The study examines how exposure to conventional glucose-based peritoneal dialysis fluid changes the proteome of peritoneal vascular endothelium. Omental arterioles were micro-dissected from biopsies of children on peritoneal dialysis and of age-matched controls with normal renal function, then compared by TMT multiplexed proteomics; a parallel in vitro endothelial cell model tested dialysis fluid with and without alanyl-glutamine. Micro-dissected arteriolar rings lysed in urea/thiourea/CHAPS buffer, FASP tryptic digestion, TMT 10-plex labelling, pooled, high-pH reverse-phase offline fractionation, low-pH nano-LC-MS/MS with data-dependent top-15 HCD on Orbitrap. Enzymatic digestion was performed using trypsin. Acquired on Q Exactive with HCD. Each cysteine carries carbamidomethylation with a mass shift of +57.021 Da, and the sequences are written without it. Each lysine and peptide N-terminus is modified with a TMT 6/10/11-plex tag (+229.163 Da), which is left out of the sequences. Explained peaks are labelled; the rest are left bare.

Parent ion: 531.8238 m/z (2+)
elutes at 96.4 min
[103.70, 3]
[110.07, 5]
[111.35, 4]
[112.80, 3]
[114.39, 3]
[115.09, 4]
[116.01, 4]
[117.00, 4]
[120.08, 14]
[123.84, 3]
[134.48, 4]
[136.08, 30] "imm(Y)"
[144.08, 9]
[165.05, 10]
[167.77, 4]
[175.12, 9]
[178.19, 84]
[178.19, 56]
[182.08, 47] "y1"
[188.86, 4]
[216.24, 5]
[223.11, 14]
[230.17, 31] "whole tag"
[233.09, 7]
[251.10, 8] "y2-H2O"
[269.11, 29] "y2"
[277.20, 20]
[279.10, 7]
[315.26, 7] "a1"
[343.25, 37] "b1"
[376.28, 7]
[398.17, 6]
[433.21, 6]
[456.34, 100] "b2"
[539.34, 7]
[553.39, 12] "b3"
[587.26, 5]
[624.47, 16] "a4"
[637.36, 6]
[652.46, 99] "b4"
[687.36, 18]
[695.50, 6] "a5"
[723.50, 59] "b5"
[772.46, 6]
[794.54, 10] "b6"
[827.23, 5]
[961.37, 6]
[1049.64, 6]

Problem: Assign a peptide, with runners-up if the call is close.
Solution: ILPVAASY - 99%

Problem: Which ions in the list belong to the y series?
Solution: y1 and y2.

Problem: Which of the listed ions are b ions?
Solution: b1, b2, b3, b4, b5 and b6.